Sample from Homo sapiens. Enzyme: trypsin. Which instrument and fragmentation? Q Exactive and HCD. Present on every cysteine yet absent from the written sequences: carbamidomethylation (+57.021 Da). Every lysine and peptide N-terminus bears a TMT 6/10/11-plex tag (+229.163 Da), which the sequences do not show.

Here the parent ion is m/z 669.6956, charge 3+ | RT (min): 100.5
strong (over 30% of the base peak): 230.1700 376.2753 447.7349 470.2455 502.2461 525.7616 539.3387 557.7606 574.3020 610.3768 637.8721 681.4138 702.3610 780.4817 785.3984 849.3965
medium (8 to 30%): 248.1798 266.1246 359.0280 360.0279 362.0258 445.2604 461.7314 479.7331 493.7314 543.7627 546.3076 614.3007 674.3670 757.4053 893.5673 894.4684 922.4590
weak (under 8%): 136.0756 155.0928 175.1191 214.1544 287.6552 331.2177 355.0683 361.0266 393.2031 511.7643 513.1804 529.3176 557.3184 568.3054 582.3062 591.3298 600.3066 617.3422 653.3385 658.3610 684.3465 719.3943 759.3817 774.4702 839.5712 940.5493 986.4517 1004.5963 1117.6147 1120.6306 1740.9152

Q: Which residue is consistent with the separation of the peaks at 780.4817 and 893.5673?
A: Measured gap 113.0856 versus residue mass 113.0841: a match to leucine or isoleucine (L/I).

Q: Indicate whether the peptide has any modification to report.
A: Modified: yes (oxidation on M5).

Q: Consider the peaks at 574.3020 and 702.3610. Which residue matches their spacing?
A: The peaks are 128.0590 apart, matching glutamine (Q) with residue mass 128.0586.

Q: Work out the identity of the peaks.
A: 136.08 (imm Y), 230.17 (tag ion), 266.12 (HQ internal), 331.22 (b_1), 376.28 (y_1), 445.26 (b_2), 493.73 (b_6++), 539.34 (y_2), 546.31 (a_3), 557.76 (b_7++), 574.30 (b_3), 610.38 (y_3), 614.30 (b_8++), 674.37 (a_4), 681.41 (y_4), 684.35 (b_4-H2O), 702.36 (b_4), 780.48 (y_5), 785.40 (b_5-CH4SO), 849.40 (b_5), 893.57 (y_6), 922.46 (b_6-CH4SO), 986.45 (b_6), 1004.60 (y_7-NH3)

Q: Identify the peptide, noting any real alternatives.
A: TNEQM[+15.9949]HQLVAAYK (near certain)

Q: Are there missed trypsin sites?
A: None were missed.